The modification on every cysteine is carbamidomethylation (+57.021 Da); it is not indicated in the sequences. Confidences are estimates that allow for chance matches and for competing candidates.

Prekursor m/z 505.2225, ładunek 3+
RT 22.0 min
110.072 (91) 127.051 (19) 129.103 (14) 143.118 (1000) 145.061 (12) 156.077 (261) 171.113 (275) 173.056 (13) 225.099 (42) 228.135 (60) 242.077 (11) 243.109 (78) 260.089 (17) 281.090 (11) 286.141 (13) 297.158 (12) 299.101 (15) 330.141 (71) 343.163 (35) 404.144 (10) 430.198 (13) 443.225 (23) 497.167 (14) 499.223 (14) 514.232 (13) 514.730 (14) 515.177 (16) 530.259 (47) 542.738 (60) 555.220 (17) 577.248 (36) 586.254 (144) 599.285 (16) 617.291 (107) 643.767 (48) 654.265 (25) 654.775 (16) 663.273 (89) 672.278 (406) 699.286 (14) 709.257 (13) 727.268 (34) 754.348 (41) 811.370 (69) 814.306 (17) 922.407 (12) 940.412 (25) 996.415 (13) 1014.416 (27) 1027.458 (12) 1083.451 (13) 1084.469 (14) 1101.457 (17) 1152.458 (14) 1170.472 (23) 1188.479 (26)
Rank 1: GLGDSGSEGHSSLSSH
Conf.: firm, 99%
Mods: none
Chemical formula: C59H92N20O27
Error: +1.1 ppm
Taxon: Homo sapiens
Observed mass: 1512.646 Da
Stretches of unproven order: G1-L2
Interpreted peaks:
143.118  a2
672.278  y14 2+
171.113  b2
156.077  y1
586.254  y12 2+
617.291  y6
110.072  immonium H
663.273  y14-H2O 2+
243.109  y2
330.141  y3
811.370  y8
542.738  y11 2+
228.135  b3
643.767  y13 2+
530.259  y5
225.099  y2-H2O
754.348  y7
577.248  y12-H2O 2+
343.163  b4
940.412  y9
443.225  y4
127.051  internal SG-H2O
260.089  internal GDS
599.285  y6-H2O
514.730  y10 2+ isotope
499.223  parent-H2O 3+
1084.469  y11
430.198  b5
514.232  y10 2+
286.141  internal LGD
173.056  internal GD
145.061  internal SG
922.407  y9-H2O
242.077  internal GDS-H2O

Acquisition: Source organism: Homo sapiens. Fragmentation used: HCD.